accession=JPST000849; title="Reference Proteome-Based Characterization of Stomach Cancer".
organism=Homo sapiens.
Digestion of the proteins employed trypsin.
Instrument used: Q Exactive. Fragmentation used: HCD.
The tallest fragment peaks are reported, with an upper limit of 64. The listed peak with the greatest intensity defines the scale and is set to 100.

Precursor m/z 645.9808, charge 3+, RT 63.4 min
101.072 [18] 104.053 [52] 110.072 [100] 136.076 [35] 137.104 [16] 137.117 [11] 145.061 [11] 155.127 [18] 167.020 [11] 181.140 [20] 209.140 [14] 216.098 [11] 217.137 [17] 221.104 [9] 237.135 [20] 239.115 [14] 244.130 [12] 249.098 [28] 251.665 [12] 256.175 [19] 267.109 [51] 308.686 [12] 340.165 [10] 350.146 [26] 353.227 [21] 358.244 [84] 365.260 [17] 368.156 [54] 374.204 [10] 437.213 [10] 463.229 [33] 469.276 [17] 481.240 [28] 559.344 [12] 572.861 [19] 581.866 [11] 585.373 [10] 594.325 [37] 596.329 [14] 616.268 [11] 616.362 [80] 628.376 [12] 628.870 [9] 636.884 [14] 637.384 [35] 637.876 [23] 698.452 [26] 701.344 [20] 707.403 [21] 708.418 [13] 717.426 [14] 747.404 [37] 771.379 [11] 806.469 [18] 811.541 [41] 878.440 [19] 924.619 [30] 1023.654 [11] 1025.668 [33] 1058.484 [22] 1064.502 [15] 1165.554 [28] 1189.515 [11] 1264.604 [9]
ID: SGVYQHVTGEMMGGHAIR[+6.0201], 0.99
Molecular formula: C75[13C]6H128N26O25S2
Precursor error: +1.0 ppm
Explained intensity: 38%
Residues whose order the peaks leave open: S1-G2, Y4-Q5, G9-E10, A16-I17
Labelled peaks: imm(Q) at 101.072 | imm(M) at 104.053 | imm(H) at 110.072 | imm(Y) at 136.076 | b2 at 145.061 | y1 at 181.140 | b3 at 244.130 | y4^2 at 251.665 | y6^2 at 308.686 | y3 at 365.260 | y7^2 at 374.204 | y5 at 559.344 | y6 at 616.362 | y13^2 at 701.344 | y7 at 747.404 | b7 at 771.379 | y8 at 878.440 | b10 at 1058.484 | y10 at 1064.502 | y11 at 1165.554 | b11 at 1189.515 | y12 at 1264.604